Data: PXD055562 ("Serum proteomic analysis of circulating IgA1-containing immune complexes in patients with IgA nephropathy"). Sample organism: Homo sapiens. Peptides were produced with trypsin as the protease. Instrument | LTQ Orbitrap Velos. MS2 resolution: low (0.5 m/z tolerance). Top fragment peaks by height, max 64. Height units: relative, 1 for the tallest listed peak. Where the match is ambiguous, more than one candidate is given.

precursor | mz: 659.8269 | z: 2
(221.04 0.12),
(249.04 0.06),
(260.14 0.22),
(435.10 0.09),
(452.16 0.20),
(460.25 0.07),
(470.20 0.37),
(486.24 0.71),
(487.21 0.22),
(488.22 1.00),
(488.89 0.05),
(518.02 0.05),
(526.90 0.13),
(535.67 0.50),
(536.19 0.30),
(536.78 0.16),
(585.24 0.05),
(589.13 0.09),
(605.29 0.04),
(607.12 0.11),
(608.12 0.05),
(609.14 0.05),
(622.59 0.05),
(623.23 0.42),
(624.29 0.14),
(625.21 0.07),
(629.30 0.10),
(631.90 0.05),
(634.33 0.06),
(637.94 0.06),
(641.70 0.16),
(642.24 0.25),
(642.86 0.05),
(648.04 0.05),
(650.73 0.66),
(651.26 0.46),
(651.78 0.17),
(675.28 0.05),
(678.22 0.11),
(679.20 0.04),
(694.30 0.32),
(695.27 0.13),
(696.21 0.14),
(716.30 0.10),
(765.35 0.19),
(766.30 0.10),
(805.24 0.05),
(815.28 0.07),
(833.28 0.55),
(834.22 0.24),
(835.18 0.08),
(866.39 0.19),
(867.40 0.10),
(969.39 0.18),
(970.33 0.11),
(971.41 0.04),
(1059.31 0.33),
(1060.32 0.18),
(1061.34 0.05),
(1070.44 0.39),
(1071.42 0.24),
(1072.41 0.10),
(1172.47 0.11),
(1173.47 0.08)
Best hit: TFTCTAAHPELK (prob. 99%)
Elemental formula: C58H91N15O18S
Monoisotopic mass: 1317.6387 Da
Explained intensity: 62%
Observed mass: 1317.639 Da
Peptide ends: one end was not made by the enzyme
Residues whose order the peaks leave open: T1-F2, P9-E10
Ions assigned:
(221.04 0.12) a2+,
(249.04 0.06) b2+,
(260.14 0.22) y2+,
(435.10 0.09) b4-H2O+,
(452.16 0.20) ?,
(460.25 0.07) ?,
(470.20 0.37) ?,
(486.24 0.71) y4+,
(487.21 0.22) y4+ isotope,
(488.22 1.00) ?,
(488.89 0.05) ?,
(518.02 0.05) ?,
(526.90 0.13) ?,
(535.67 0.50) y10++,
(536.19 0.30) ?,
(536.78 0.16) ?,
(585.24 0.05) ?,
(589.13 0.09) ?,
(605.29 0.04) y5-H2O+,
(607.12 0.11) b6-H2O+,
(608.12 0.05) b6-H2O+ isotope,
(609.14 0.05) ?,
(622.59 0.05) ?,
(623.23 0.42) y5+,
(624.29 0.14) y5+ isotope,
(625.21 0.07) b6+,
(629.30 0.10) ?,
(631.90 0.05) ?,
(634.33 0.06) ?,
(637.94 0.06) ?,
(641.70 0.16) ?,
(642.24 0.25) ?,
(642.86 0.05) ?,
(648.04 0.05) ?,
(650.73 0.66) prec-H2O++,
(651.26 0.46) ?,
(651.78 0.17) ?,
(675.28 0.05) ?,
(678.22 0.11) b7-H2O+,
(679.20 0.04) ?,
(694.30 0.32) y6+,
(695.27 0.13) y6+ isotope,
(696.21 0.14) b7+,
(716.30 0.10) ?,
(765.35 0.19) y7+,
(766.30 0.10) y7+ isotope,
(805.24 0.05) a8+,
(815.28 0.07) b8-H2O+,
(833.28 0.55) b8+,
(834.22 0.24) b8+ isotope,
(835.18 0.08) ?,
(866.39 0.19) y8+,
(867.40 0.10) y8+ isotope,
(969.39 0.18) y9+,
(970.33 0.11) y9+ isotope,
(971.41 0.04) ?,
(1059.31 0.33) b10+,
(1060.32 0.18) b10+ isotope,
(1061.34 0.05) ?,
(1070.44 0.39) y10+,
(1071.42 0.24) y10+ isotope,
(1072.41 0.10) ?,
(1172.47 0.11) b11+,
(1173.47 0.08) b11+ isotope